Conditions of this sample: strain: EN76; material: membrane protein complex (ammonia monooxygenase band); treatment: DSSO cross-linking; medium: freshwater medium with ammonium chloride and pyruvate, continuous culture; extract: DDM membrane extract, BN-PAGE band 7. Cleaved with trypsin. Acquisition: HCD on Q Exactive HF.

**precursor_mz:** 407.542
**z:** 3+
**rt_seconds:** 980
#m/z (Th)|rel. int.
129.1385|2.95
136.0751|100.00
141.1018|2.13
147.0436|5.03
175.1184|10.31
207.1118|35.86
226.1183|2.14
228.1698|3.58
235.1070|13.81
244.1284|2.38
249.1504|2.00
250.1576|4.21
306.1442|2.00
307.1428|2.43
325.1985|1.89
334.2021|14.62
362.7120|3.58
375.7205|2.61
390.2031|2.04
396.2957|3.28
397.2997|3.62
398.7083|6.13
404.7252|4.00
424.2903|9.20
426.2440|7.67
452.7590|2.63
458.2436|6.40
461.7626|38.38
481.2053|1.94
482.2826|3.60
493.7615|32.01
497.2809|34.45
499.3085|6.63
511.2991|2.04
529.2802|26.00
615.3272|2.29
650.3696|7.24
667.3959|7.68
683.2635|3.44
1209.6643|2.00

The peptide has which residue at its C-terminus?
Arginine, R.

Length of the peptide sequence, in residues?
11 amino acid residues.

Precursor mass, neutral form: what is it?
Evaluating 3 × (m/z − 1.00728) gives 1219.604 Da.

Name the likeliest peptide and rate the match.
YAATM(ox)PAPARR
Probability: 99%
Also possible: -

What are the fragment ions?
immonium Y at 136.0751, y1 at 175.1184, a2 at 207.1118, internal AAT-H2O at 226.1183, b2 at 235.1070, internal AAT at 244.1284, y4^2+ at 250.1576, b3 at 306.1442, internal PAR at 325.1985, y6^2+ at 334.2021, y8-CH4SO^2+ at 426.2440, y8^2+ at 458.2436, y9-CH4SO^2+ at 461.7626, y4-NH3 at 482.2826, y9^2+ at 493.7615, y10-CH4SO^2+ at 497.2809, y4 at 499.3085, y10^2+ at 529.2802, y6-NH3 at 650.3696, y6 at 667.3959

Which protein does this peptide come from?
histidine kinase (NVIE_005590, A0A060HDF3), residues 175 to 185.

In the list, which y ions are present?
y1, y4, y6, y8, y9 and y10.